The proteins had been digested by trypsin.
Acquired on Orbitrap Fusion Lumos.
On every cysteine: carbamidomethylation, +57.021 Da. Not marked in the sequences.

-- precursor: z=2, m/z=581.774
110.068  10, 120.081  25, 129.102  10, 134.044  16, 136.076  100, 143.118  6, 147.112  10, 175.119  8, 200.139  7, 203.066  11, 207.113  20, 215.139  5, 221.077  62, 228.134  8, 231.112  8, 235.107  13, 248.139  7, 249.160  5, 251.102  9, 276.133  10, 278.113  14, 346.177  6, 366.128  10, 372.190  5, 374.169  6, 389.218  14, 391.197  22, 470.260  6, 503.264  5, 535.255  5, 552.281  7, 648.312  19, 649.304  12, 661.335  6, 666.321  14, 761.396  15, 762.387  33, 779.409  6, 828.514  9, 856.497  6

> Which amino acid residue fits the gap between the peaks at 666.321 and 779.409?
The gap amounts to 113.088; the matching residue is leucine or isoleucine (L/I) at residue mass 113.084.

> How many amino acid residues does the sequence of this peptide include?
Its length is 9 residues.

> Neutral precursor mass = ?
With 1.00728 as the proton mass, (m/z − 1.00728) × 2 = 1161.533 Da.

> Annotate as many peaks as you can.
120.081 (immonium F), 134.044 (y1), 136.076 (immonium Y), 200.139 (internal NL-CO), 203.066 (y2-H2O), 221.077 (y2), 228.134 (internal NL), 248.139 (a2), 251.102 (internal YS), 276.133 (b2), 278.113 (internal YN), 366.128 (y3-H2O), 372.190 (b3-NH3), 389.218 (b3), 391.197 (internal LYN), 535.255 (b4-NH3), 552.281 (b4), 648.312 (b5-H2O), 666.321 (b5), 761.396 (b6-H2O), 762.387 (b6-NH3), 779.409 (b6)

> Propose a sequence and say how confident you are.
QFLYNLYSD [0.99]

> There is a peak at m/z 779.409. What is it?
m/z 779.409 = b6; the first 6 residues (QFLYNL), charge 1+.